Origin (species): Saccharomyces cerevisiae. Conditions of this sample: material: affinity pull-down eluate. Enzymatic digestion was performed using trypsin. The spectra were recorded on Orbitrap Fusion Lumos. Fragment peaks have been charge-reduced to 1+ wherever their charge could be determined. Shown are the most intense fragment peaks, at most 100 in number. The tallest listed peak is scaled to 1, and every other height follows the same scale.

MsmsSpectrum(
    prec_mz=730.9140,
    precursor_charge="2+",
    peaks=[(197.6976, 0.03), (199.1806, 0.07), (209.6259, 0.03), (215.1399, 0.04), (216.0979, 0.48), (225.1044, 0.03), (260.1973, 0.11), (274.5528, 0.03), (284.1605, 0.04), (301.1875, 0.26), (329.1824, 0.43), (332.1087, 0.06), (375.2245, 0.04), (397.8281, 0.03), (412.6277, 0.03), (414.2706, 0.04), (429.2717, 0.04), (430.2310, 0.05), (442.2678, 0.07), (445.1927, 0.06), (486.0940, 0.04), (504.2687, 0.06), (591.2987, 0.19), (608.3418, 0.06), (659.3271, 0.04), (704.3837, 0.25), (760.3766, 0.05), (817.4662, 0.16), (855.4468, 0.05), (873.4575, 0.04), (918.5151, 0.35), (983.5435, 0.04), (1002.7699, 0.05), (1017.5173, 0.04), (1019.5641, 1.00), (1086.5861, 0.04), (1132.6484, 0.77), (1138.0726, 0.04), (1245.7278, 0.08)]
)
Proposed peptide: SGAIITTILSEDLK - 0.99
Molecular formula: C64H113N15O23
Monoisotopic mass: 1459.8134 Da
Intensity explained: 84%
Backbone bonds with an ion: 10 of 13
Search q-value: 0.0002
From protein: Midasin (MDN1, Q12019)
Residues: 3232-3245
Residues the ladder does not order: S1-A3, L13-K14
Matched peaks:
int. IT 215.1399
b3 216.0979
y2 260.1973
a4 301.1875
b4 329.1824
int. SED 332.1087
y3 375.2245
a5 414.2706
int. IITT 429.2717
b5 442.2678
int. LSED 445.1927
y4 504.2687
y5 591.2987
y6 704.3837
y7 817.4662
y8 918.5151
y9 1019.5641
y10 1132.6484
y11 1245.7278